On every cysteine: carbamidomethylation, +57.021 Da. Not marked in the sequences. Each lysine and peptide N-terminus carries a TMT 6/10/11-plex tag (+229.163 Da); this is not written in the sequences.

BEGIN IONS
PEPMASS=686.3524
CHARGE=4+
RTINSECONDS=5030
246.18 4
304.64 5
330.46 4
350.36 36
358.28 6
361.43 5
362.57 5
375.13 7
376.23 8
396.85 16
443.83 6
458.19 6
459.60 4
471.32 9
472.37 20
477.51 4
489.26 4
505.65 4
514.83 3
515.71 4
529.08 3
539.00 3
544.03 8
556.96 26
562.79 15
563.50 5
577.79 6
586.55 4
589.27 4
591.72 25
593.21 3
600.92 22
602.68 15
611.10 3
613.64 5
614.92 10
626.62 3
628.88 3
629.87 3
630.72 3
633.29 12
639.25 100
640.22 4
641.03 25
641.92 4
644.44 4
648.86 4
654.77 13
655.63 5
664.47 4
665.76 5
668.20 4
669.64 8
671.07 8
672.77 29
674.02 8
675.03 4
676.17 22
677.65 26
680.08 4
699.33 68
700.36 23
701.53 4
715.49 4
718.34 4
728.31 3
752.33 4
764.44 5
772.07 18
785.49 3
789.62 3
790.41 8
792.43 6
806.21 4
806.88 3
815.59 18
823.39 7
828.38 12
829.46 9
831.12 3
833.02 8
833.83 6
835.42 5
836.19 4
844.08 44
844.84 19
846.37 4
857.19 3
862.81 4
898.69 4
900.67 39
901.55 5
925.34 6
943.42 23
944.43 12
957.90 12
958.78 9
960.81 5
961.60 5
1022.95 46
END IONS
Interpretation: LHQIAPQHCDLSGLDEPNLEAR, 99%
Modified residues: only the fixed ones | Molecular formula: C114[13C]4H189N34[15N]O38S | Calculated monoisotopic mass: 2741.3758 Da | Mass error: +1.7 ppm | Matched intensity: 49% | Cleavages seen: 9 of 21 | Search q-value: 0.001 | Species: Paratrimastix pyriformis | Precursor neutral mass: 2741.380 Da | Order not fixed by the main ion series: L1-A5, P6-L11, P17-L19, A21-R22
Explained peaks: 246.18 y2; 350.36 y6++; 375.13 y3; 396.85 b5++; 471.32 y4-NH3; 472.37 y8++; 600.92 y11++ or b14+++; 639.25 b15+++; 699.33 y6; 700.36 y6 isotope; 772.07 b11++; 792.43 b5; 815.59 b12++; 828.38 y7; 844.08 b13++; 900.67 b14++; 943.42 y8; 944.43 y8 isotope; 957.90 b15++; 1022.95 b16++

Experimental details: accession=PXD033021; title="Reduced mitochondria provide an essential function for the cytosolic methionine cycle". The biological source of the sample is Paratrimastix pyriformis. Proteins were subjected to digestion with trypsin. Measured on Orbitrap Fusion (CID). Fragment masses are of low resolution, good to about 0.5 m/z.